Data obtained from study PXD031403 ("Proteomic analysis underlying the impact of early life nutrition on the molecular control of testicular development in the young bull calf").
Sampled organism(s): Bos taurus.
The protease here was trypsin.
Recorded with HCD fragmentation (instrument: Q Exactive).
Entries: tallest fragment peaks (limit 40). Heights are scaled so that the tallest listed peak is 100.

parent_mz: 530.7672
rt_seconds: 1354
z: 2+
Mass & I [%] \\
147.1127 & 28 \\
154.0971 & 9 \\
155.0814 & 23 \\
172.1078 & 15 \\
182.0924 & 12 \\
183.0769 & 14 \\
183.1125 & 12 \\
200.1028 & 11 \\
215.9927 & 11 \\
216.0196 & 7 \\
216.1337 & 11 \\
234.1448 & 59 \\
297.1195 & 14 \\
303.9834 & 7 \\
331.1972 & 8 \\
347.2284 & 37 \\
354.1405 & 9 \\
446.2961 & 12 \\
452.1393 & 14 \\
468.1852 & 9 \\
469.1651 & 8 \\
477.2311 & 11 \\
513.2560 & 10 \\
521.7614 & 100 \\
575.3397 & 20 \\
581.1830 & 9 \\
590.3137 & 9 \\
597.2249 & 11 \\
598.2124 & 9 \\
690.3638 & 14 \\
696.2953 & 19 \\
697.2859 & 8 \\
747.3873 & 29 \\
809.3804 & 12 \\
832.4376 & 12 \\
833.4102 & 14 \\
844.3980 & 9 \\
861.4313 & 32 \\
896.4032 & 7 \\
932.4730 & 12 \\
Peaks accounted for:
| m/z | ion |
|---|---|
| 147.1127 | y1 |
| 172.1078 | a2 |
| 182.0924 | b2-H2O |
| 183.0769 | b2-NH3 |
| 200.1028 | b2 |
| 216.1337 | y2-H2O |
| 234.1448 | y2 |
| 297.1195 | b3-NH3 |
| 347.2284 | y3 |
| 354.1405 | b4-NH3 |
| 446.2961 | y4 |
| 468.1852 | b5-H2O |
| 469.1651 | b5-NH3 |
| 521.7614 | p-H2O²⁺ |
| 575.3397 | y5 |
| 597.2249 | b6-H2O |
| 598.2124 | b6-NH3 |
| 690.3638 | y6 |
| 696.2953 | b7-H2O |
| 747.3873 | y7 |
| 809.3804 | b8-H2O |
| 844.3980 | y8-NH3 |
| 861.4313 | y8 |
| 896.4032 | b9-H2O |
| 932.4730 | y9 |
Proposed peptides:
1) QANGDEVLSK (very high, 99%)
PTMs: none
Calculated mass: 1059.5197 Da
Backbone bonds with an ion: 9 of 9
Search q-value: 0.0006
Measured neutral mass: 1059.520 Da
Residues whose order the peaks leave open: none